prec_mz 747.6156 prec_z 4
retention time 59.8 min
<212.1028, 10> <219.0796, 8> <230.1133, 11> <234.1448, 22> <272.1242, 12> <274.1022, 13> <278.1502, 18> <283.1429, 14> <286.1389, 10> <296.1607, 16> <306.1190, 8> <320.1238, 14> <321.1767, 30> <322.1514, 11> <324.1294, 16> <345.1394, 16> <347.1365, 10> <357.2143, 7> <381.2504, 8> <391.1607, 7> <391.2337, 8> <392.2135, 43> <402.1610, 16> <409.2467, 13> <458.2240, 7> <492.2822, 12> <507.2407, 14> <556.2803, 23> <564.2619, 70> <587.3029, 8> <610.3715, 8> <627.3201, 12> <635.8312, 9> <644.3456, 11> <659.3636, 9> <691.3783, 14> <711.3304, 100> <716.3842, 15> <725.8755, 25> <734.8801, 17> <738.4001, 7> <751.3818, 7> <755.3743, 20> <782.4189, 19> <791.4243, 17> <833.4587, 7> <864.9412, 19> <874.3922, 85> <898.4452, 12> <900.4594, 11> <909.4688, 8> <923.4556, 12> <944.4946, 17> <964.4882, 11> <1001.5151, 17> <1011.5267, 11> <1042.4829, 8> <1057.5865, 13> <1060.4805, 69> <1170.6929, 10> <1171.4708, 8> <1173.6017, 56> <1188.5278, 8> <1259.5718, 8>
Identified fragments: {"234.14": "y_2", "321.18": "y_3", "392.21": "y_4", "507.24": "y_5", "564.26": "y_6", "711.33": "y_7", "874.39": "y_8", "1060.48": "y_9", "1188.53": "y_10", "1259.57": "y_11", "230.11": "b_3", "345.14": "b_4", "458.22": "b_5", "923.46": "b_9", "1173.60": "b_11", "587.30": "b_11^2", "635.83": "b_12^2", "734.88": "b_14^2", "791.42": "b_15^2", "864.94": "b_16^2", "900.46": "b_17^2", "964.49": "b_18^2", "212.10": "b_3-18", "725.88": "b_14-18^2", "782.42": "b_15-18^2", "219.08": "int. M(ox)A", "274.10": "int. TGD", "278.15": "int. PPT-18", "286.14": "int. GDI", "296.16": "int. PPT", "320.12": "int. FGD", "347.14": "int. M(ox)AQ", "391.16": "int. FGDA", "409.25": "int. LPPT", "556.28": "int. PPTLM(ox)", "627.32": "int. PPTLM(ox)A"}
Best match: ATGDIATVH(cam)HLPPTLM(ox)AQWYFGDASSK, probability 0.45; alternatively ATGDIATVHH(cam)LPPTLM(ox)AQWYFGDASSK, probability 0.10; alternatively (cam)-ATGDIATVHHLPPTLM(ox)AQWYFGDASSK, probability 0.05
The fragments leave the site open.

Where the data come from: Organism: Escherichia coli. The protease here was trypsin. Instrument: Q Exactive, HCD.